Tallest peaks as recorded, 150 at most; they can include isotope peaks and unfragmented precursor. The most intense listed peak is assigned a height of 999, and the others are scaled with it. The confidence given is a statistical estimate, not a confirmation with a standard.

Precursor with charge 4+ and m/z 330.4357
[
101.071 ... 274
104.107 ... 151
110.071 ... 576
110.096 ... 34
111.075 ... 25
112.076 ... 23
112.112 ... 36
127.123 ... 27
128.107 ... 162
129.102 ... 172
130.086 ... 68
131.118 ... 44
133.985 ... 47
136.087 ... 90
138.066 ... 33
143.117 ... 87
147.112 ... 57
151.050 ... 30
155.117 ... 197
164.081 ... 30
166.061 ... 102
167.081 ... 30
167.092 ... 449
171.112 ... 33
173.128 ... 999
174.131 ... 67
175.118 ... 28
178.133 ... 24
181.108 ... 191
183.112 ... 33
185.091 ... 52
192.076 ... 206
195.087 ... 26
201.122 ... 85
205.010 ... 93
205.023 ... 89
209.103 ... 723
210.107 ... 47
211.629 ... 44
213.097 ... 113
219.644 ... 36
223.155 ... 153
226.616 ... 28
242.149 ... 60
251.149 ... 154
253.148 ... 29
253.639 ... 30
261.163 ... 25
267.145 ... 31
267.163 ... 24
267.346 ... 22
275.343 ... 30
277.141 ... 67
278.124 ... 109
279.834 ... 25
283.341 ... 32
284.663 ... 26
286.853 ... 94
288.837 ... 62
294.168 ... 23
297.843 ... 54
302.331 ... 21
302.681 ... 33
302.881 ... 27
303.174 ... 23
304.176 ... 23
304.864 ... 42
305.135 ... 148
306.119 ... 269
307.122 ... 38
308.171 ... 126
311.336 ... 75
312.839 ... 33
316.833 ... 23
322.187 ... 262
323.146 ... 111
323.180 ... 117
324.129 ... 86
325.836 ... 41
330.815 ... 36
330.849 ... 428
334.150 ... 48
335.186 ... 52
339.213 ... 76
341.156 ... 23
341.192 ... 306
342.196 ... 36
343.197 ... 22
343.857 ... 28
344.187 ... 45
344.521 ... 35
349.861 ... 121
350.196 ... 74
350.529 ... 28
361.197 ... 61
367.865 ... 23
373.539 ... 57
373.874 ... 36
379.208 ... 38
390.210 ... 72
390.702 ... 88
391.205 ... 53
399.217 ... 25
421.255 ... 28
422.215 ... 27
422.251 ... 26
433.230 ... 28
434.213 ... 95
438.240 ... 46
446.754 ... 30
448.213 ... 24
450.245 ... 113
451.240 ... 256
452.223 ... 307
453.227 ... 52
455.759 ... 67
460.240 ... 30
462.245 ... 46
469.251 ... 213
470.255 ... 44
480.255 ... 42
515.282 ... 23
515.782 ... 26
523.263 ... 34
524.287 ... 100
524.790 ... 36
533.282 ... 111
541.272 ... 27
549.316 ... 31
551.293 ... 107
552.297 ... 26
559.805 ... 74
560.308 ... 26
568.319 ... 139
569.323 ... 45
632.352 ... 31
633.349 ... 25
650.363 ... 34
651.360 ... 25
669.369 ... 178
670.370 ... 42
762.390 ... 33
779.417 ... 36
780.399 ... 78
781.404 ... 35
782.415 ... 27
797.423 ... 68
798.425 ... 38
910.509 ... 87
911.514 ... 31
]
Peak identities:
147.112: y1 +K
341.192: y2 +H[Carbamidomethyl]
469.251: y3 +Q
568.319: y4 +V
284.663: y4++
669.369: y5 +T
335.186: y5++
797.423: y6 +Q
399.217: y6++
910.509: y7 +I
455.759: y7++
524.287: y8++ +H
349.861: y8+++
559.805: y9++ +A
373.539: y9+++
201.122: b2 +TV
650.363: b6
129.102: y1-H2O
130.086: y1-NH3
323.180: y2-H2O
451.240: y3-H2O
452.223: y3-NH3
226.616: y3-NH3++
551.293: y4-NH3
779.417: y6-H2O
780.399: y6-NH3
390.210: y6-H2O++
390.702: y6-NH3++
446.754: y7-H2O++
515.282: y8-H2O++
183.112: b2-H2O
632.352: b6-H2O
173.128: a2
308.171: int(VAH)
322.187: int(AHI)
343.197: int(IQT)
379.208: int(HIQ)
421.255: int(VAHI)
422.215: int(VQH[Carbamidomethyl])
450.245: int(AHIQ)
480.255: int(HIQT)
523.263: int(TVQH[Carbamidomethyl])
101.071: Imm-Q
110.071: Imm-H
111.075: Imm-H iso1
174.131: a2 iso1
342.196: y2 iso1
350.196: y8+++ iso1
350.529: y8+++ iso2
373.874: y9+++ iso1
391.205: y6-NH3++ iso1
453.227: y3-NH3 iso1
470.255: y3 iso1
515.782: y8-H2O++ iso1
524.790: y8++ iso1
552.297: y4-NH3 iso1
560.308: y9++ iso1
569.323: y4 iso1
651.360: b6 iso1
670.370: y5 iso1
781.404: y6-NH3 iso1
798.425: y6 iso1
911.514: y7 iso1
Interpretation: TVAHIQTVQH[Carbamidomethyl]K, 0.90
Chemical formula: C57H95N19O17 | Calculated monoisotopic mass: 1317.7153 Da | Precursor mass error: -1.2 ppm | Protein match: Long-chain specific acyl-CoA dehydrogenase, mitochondrial (Acadl, P51174) | Position in protein: 323-333 | Observed mass: 1317.714 Da

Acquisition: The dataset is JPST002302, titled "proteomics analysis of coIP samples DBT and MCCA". The biological source of the sample is Mus musculus. The digesting enzyme was trypsin. Mass spectrometer Q Exactive, fragmentation HCD.